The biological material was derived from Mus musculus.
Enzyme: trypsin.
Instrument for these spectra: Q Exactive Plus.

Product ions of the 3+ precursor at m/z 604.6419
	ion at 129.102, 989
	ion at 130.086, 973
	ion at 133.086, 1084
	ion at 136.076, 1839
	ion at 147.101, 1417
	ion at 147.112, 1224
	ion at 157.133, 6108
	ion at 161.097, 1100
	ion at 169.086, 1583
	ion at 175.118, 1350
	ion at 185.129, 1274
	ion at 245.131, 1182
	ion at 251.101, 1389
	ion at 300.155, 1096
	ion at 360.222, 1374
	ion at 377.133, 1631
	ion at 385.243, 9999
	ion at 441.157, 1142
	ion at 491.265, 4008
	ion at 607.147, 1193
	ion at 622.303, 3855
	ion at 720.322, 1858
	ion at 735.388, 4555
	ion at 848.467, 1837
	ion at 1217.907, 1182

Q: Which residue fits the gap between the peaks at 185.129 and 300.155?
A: Gap of 115.026 observed, consistent with residue mass 115.027 for aspartate (D).

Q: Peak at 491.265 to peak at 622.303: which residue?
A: That is a gap of 131.038, so it matches methionine (M) (residue mass 131.040).

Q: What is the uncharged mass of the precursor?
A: Evaluating 3 × (m/z − 1.00728) gives 1810.904 Da.

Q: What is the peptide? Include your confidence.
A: AIDYEQMLLLMMNVK
Confidence: almost certain
Lower-ranked matches: nothing close

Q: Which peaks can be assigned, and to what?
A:
147.11,y1 +K
360.22,y3 +NV
491.27,y4 +M
622.30,y5 +M
735.39,y6 +L
848.47,y7 +L
185.13,b2 +AI
300.16,b3 +D
720.32,b6 +YEQ
129.10,y1-H2O
130.09,y1-NH3
157.13,a2
245.13,internal ML
377.13,internal MMN
136.08,immonium Y

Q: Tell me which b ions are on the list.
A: b2, b3 and b6.

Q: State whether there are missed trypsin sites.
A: Count: 0.